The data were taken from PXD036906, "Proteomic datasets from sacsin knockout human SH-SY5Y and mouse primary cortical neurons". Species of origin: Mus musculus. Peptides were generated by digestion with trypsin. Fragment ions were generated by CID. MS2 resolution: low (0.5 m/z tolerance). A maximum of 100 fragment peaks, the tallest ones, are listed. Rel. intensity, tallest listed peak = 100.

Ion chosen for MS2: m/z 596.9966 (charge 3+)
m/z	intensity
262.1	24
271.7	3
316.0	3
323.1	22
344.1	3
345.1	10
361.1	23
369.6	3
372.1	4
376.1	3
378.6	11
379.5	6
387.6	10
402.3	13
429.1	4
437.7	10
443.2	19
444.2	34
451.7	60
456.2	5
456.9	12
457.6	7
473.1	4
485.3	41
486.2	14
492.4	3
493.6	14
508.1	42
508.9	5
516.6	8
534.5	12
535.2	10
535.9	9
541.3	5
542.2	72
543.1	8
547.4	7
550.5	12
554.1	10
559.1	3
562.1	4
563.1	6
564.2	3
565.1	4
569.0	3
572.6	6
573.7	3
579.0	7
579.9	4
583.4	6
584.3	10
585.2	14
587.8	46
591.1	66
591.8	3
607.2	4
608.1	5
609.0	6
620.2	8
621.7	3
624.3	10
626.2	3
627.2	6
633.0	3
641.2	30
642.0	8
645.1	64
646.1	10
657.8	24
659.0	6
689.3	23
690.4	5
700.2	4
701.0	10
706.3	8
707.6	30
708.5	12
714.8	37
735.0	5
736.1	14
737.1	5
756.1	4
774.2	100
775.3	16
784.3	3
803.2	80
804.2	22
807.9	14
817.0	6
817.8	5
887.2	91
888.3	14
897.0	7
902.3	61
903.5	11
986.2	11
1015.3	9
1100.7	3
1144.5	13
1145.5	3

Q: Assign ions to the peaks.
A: 316.0 a1, 323.1 y4^2, 344.1 b1, 361.1 y2, 387.6 y5^2, 443.2 b2, 444.2 y6^2, 451.7 b6^2, 493.6 y7^2, 508.1 y3, 508.9 y3 iso1, 542.2 b3, 543.1 b3 iso1, 550.5 y8^2, 591.1 p-18^3, 624.3 y9^2, 627.2 y4-18, 641.2 b9^2, 645.1 y4, 646.1 y4 iso1, 689.3 b4, 690.4 b4 iso1, 714.8 b10^2, 774.2 y5, 775.3 y5 iso1, 803.2 b5, 804.2 b5 iso1, 807.9 b11^2, 887.2 y6, 888.3 y6 iso1, 902.3 b6, 903.5 b6 iso1, 986.2 y7, 1015.3 b7, 1144.5 b8, 1145.5 b8 iso1

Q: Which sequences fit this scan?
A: (tmt)-NVVFNVIEHFWR [near certain, 99%]

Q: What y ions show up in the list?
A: y2, y3, y4, y5, y6, y7, y8 and y9.

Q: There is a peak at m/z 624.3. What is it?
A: m/z 624.3 is due to y9^2, that is, the last 9 residues (FNVIEHFWR), charge 2+.

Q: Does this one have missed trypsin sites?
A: None.